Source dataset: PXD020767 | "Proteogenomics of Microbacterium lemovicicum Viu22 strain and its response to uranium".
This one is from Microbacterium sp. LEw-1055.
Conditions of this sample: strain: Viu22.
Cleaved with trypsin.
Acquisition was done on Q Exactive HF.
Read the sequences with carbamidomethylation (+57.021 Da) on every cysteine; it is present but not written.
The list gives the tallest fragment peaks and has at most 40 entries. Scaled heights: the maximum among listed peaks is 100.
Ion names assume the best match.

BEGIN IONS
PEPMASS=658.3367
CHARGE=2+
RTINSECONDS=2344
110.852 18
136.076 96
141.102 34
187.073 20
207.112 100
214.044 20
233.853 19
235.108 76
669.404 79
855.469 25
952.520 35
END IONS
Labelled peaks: y6 at 669.40 | y8 +AD at 855.47 | y9 +P at 952.52 | b2 +YA at 235.11 | a2 at 207.11 | internal-AD at 187.07 | imm Y at 136.08
Putative peptide: YAEPADGPIVQR
Reliability: 0.90
Modified residues: none | Elemental formula: C58H90N16O19 | Error: +1.5 ppm | Matched intensity: 82% | Bond coverage: 4 of 11 | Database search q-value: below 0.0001 | Precursor neutral mass: 1314.659 Da | Order not fixed by the main ion series: Y1-A2, A5-D6, G7-R12